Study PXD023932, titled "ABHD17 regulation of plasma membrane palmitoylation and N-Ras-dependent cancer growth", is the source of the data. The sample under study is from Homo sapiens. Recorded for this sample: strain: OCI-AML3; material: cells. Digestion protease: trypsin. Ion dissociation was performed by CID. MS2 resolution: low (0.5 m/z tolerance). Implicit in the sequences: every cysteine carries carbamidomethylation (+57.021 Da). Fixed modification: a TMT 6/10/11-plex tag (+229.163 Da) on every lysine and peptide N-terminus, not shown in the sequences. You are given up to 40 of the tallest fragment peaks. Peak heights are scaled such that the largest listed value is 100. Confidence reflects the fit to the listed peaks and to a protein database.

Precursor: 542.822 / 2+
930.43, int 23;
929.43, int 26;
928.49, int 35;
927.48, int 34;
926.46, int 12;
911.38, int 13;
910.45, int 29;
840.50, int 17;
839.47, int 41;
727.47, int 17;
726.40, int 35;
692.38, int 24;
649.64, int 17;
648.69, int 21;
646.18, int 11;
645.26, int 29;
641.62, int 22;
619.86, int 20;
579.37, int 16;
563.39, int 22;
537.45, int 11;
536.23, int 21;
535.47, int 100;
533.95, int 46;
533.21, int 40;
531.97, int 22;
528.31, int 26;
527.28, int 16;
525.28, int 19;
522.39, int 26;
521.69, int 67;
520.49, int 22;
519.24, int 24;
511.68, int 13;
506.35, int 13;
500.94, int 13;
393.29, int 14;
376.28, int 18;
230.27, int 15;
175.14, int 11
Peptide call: YLGYLAR
Conf.: 99%
Elemental formula: C49[13C]4H82N11[15N]O12; Calculated monoisotopic mass: 1083.6280 Da; Share of listed intensity explained: 42%; Bonds covered: 6 of 6; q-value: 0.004; Species: Homo sapiens
Fragment matches:
y1	175.14
b1	393.29
b2	506.35
y4	522.39
precursor-H2O 2+	533.95
a3	535.47
b3	563.39
y5	579.37
y6	692.38
b4	726.40
b4 isotope	727.47
b5	839.47
b5 isotope	840.50
b6	910.45
b6 isotope	911.38